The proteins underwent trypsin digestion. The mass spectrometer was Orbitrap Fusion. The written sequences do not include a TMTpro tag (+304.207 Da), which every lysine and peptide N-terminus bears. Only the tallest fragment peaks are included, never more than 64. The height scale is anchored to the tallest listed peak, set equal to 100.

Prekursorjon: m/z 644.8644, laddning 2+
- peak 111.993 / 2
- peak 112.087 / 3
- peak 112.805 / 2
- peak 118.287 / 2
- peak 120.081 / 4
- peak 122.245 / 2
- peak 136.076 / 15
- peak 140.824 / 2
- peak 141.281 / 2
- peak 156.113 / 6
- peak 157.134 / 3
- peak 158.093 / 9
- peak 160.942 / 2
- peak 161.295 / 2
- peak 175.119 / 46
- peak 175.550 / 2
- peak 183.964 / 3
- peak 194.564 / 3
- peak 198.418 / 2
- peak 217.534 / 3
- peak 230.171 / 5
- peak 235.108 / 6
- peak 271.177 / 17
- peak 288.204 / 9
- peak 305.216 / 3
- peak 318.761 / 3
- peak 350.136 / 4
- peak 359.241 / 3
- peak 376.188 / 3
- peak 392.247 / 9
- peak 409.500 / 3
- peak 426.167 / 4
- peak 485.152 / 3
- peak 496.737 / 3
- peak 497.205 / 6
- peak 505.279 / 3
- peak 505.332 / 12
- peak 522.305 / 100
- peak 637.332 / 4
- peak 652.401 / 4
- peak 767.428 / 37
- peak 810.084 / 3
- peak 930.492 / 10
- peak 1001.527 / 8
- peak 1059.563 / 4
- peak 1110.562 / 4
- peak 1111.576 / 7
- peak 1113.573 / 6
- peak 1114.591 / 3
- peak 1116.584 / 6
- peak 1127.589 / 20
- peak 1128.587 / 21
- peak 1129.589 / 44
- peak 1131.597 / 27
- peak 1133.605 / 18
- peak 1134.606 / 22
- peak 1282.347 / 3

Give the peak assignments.
y1 +R 175.119, y2 +L 288.204, y3 +A 359.241, y4 +Y 522.305, y5 +D 637.332, b1 +S 392.247, b2 +I 505.332, b3 +F 652.401, b4 +D 767.428, b5 +Y 930.492, b6 +A 1001.527, y1-NH3 158.093, y2-NH3 271.177, y4-NH3 505.279, int. YA 235.108, int. DYA 350.136, int. IFD 376.188, int. FDY 426.167, int. FDYA 497.205, Imm-R-NH3 112.087, Imm-F 120.081, Imm-Y 136.076, cleaved tag 305.216

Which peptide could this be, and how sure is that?
- SIFDYALR: confident, 99%

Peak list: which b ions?
b1, b2, b3, b4, b5 and b6.

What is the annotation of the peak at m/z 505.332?
m/z 505.332 = b2; the first 2 residues (SI), charge 1+.